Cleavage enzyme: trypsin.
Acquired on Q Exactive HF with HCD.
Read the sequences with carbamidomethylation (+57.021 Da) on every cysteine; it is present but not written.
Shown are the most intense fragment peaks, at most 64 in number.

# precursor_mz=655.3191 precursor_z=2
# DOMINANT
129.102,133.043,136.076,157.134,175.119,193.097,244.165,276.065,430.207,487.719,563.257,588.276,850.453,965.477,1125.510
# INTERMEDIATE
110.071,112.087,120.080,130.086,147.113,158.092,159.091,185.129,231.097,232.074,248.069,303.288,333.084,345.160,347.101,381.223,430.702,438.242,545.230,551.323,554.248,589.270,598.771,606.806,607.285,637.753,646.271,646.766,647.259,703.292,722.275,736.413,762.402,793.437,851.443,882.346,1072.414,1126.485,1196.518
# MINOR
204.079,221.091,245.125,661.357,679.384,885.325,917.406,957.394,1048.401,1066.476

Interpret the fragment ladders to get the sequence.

The precursor at m/z 655.3191, charge 2+, has a neutral mass of 1308.624 Da.

y series, C-terminal end first, starting from the mass of water plus a proton (19.018):
y1 147.113: +128.095 = K
y2 244.165: +97.052 = P
y3 381.223: +137.058 = H
y4 438.242: +57.019 = G
y5 551.323: +113.081 = L/I
y? 679.384: +128.061 = a gap, perhaps Q, or A + G
y? 736.413: +57.029 = G
y? 793.437: +57.024 = G
y? 850.453: +57.016 = G
y? 965.477: +115.024 = D
y? 1125.510: +160.033 = C(+57.02)
Remaining mass between the last y ion and MH+: 184.12 = a gap, perhaps A + L/I

Series: b; read from: N-terminus; start: a proton (1.007):
b2 185.129: +184.122 = a gap, perhaps A + L/I
b3 345.160: +160.031 = C(+57.02)
b? 1066.476: +721.316 = a gap of unknown composition
From the last b ion up to MH+ less water: 225.14 = a gap, perhaps K + P

Combined: {184.122}CDGGG{128.061}LGHPK. These steps give only the mass of each gap. Each L may be isoleucine.

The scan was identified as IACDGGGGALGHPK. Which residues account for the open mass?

- IA: calculated 184.121, observed 184.122
- GA: calculated 128.059, observed 128.061
Whole peptide: calculated 1308.624 Da, measured 1308.624.

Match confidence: very strong
Ion assignments:
147.11: y(1)
244.17: y(2)
381.22: y(3)
438.24: y(4)
551.32: y(5)
679.38: y(7)
736.41: y(8)
793.44: y(9)
850.45: y(10)
965.48: y(11)
1125.51: y(12)
563.26: y(12)²⁺
598.77: y(13)²⁺
185.13: b(2)
345.16: b(3)
1066.48: b(12)
129.10: y(1)-H2O
130.09: y(1)-NH3
554.25: y(12)-H2O²⁺
157.13: a(2)
333.08: internal CDG
347.10: internal ACD
110.07: imm(H)
133.04: imm(C(cam))